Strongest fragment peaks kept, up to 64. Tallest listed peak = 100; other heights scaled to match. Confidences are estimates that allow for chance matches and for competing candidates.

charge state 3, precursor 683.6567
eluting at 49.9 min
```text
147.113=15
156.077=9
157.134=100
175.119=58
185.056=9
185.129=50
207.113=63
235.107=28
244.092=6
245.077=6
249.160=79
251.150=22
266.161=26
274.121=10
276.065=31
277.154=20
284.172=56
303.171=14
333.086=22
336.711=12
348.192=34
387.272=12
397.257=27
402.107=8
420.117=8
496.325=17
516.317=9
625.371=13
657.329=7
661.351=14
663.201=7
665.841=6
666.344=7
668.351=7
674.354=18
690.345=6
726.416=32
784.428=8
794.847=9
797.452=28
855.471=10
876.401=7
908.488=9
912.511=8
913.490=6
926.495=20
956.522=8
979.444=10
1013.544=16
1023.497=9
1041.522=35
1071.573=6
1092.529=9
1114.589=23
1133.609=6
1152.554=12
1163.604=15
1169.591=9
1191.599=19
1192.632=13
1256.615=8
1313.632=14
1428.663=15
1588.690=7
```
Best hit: AIYIC(cam)DGSQDEATEVIHK
Conf.: firm
Theoretical neutral mass: 2047.9521 Da | Error: -1.9 ppm | Share of listed intensity explained: 61% | Bond coverage: 16 of 17 | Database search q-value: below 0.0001 | From protein: phosphoenolpyruvate carboxykinase (GTP) (DPMN_174514, A0A9D4E6I1) | Position in protein: 60-77 | Species: Dreissena polymorpha | Neutral mass: 2047.948 Da
Explained peaks:
147.11  y1
284.17  y2
397.26  y3
496.33  y4
625.37  y5
726.42  y6
797.45  y7
926.50  y8
1041.52  y9
1169.59  y10
1256.62  y11
1313.63  y12
1428.66  y13
1588.69  y14
794.85  y14^2
185.13  b2
348.19  b3
266.16  y2-H2O
908.49  y8-H2O
1152.55  y10-NH3
157.13  a2
244.09  int(QD)
245.08  int(DE)
249.16  int(IY-CO)
251.15  int(IH)
274.12  int(IC(cam))
276.07  int(C(cam)D)
277.15  int(IY)
333.09  int(C(cam)DG)
420.12  int(C(cam)DGS)

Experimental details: Biological source: Dreissena polymorpha. For digestion, trypsin was used. Data were collected on Q Exactive.